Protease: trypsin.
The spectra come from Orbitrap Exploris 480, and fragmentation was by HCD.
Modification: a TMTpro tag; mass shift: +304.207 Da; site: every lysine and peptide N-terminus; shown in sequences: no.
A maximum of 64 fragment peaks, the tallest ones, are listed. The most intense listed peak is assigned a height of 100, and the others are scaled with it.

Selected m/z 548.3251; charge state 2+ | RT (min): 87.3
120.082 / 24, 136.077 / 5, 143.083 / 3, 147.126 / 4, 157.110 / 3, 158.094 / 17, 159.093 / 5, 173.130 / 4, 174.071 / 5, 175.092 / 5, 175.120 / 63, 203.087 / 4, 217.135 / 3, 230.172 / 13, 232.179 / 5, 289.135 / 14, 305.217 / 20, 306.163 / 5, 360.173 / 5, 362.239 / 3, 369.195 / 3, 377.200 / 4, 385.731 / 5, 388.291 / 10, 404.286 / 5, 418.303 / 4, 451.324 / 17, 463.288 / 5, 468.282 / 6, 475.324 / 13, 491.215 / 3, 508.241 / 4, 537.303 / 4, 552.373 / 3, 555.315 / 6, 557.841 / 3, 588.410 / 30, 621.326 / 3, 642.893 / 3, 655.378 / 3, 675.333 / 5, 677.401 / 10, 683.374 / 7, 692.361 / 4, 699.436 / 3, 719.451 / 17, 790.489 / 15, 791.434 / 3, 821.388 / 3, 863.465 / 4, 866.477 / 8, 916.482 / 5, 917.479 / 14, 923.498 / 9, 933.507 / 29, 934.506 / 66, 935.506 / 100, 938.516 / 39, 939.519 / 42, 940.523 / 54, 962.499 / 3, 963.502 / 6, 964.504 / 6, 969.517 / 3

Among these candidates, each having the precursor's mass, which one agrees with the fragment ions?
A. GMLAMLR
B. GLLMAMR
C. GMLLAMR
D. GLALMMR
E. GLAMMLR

B (GLLMAMR).

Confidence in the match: high
Fragment ions:
y1: 175.12
b3: 588.41
whole tag: 305.22
b4: 719.45
y1-NH3: 158.09
b5: 790.49
y2-NH3: 289.14
b2: 475.32
y3-NH3: 360.17
y2: 306.16
y3: 377.20
y4: 508.24
y1-H2O: 157.11
y4-NH3: 491.22
b1: 362.24
y5: 621.33